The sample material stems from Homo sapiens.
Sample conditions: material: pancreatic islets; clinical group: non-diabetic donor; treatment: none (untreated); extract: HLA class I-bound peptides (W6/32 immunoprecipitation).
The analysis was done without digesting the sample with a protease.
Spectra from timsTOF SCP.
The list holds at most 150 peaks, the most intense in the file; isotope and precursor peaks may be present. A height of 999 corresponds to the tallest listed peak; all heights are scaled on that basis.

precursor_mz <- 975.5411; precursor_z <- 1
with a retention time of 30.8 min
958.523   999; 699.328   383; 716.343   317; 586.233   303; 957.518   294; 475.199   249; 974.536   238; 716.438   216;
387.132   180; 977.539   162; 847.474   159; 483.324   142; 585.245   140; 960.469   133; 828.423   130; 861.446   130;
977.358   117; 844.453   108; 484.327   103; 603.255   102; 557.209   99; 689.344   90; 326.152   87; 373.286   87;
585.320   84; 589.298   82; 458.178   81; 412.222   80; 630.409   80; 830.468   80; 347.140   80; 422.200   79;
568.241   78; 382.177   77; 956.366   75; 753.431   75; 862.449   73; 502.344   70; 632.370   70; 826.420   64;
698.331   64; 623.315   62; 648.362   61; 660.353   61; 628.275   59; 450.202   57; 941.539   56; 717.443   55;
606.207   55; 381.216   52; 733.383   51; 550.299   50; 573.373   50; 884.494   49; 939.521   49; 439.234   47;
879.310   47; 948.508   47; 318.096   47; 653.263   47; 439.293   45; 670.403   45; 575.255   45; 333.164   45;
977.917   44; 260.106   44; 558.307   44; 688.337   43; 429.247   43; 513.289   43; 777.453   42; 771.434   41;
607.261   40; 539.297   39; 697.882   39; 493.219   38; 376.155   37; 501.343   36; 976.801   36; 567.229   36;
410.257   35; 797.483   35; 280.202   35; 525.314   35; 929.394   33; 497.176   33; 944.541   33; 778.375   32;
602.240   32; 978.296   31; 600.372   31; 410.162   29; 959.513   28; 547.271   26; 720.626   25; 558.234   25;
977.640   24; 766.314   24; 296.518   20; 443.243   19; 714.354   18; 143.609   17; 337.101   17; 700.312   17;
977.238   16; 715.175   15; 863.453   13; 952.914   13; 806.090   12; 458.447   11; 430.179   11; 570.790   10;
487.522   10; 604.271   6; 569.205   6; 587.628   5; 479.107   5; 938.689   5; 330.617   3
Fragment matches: 373.286 (y3+), 501.343 (y4+), 716.438 (y7+), 847.474 (y8+), 260.106 (b2+), 347.140 (b3+), 475.199 (b5+), 603.255 (b6+), 716.343 (b7+), 844.453 (b8+), 483.324 (y4-H2O+), 830.468 (y8-NH3+), 387.132 (b4-NH3+), 458.178 (b5-NH3+), 585.245 (b6-H2O+), 586.233 (b6-NH3+), 698.331 (b7-H2O+), 699.328 (b7-NH3+), 826.420 (b8-H2O+), 575.255 (a6+), 957.518 (p-H2O+), 958.523 (p-NH3+), 717.443 (y7+ iso1), 959.513 (p-NH3+ iso1)
Peptide: QMSGAQIKI
Confidence: near certain
Next best: -
Molecular formula: C41H74N12O13S; Calculated monoisotopic mass: 974.5219 Da; Error: +12.2 ppm; Share of listed intensity explained: 48%; Backbone bonds with an ion: 7 of 8; Measured neutral mass: 974.534 Da